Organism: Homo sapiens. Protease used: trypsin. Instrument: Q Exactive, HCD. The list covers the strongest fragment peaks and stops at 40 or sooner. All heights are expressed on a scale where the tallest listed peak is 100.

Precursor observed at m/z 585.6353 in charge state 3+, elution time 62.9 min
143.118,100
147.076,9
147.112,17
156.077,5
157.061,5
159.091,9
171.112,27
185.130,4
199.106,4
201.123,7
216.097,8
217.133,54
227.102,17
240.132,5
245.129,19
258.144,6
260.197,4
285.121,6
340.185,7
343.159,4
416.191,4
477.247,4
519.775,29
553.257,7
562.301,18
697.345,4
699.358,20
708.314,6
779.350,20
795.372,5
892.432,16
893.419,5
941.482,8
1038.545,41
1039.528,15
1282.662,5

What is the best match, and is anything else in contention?
GISSQPFPELHC(+57.02)AALK
Confidence in the match: 99%

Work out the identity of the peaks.
a2: 143.12
y1: 147.11
b2: 171.11
int AL: 185.13
int PE-CO: 199.11
int IS: 201.12
int SQ: 216.10
int PF-CO: 217.13
int PE: 227.10
b3-H2O: 240.13
int PF: 245.13
b3: 258.14
y2: 260.20
int PEL: 340.19
int PELH: 477.25
y9(2+): 519.78
b6-NH3: 553.26
y5: 562.30
y12-NH3(2+): 697.35
y6: 699.36
int PELHC(+57.02)A: 708.31
y8: 941.48
y9: 1038.55
y11: 1282.66